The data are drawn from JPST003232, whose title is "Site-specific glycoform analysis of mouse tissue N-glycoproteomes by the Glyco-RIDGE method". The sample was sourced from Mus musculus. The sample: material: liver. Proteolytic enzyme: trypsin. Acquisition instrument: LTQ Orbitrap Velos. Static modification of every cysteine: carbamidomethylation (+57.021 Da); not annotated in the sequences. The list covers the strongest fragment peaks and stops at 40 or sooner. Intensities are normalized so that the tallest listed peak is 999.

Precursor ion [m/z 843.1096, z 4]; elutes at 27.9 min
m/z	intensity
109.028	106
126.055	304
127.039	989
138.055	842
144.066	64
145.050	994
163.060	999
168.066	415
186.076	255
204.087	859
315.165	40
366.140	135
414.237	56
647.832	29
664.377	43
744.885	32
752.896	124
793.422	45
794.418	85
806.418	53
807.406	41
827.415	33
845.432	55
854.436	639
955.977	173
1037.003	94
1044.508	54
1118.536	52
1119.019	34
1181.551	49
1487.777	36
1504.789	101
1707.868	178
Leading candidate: VSQVLHEGGHN[+1864.6342]VTK (prob. 90%)
Calculated monoisotopic mass: 3368.4136 Da
Precursor error: -1.3 ppm
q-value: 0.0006
Marked peaks: 315.17: b3; 414.24: b4; 664.38: b6; 793.42: b7; 1044.51: b10; 138.06: ox HexNAc fragment; 144.07: ox HexNAc fragment; 168.07: ox HexNAc-2H2O; 186.08: ox HexNAc-H2O; 204.09: ox HexNAc; 366.14: ox HexHexNAc; 752.90: Y0^2; 854.44: Y1^2; 955.98: Y2^2; 1037.00: Y3^2; 1504.79: Y0; 1707.87: Y1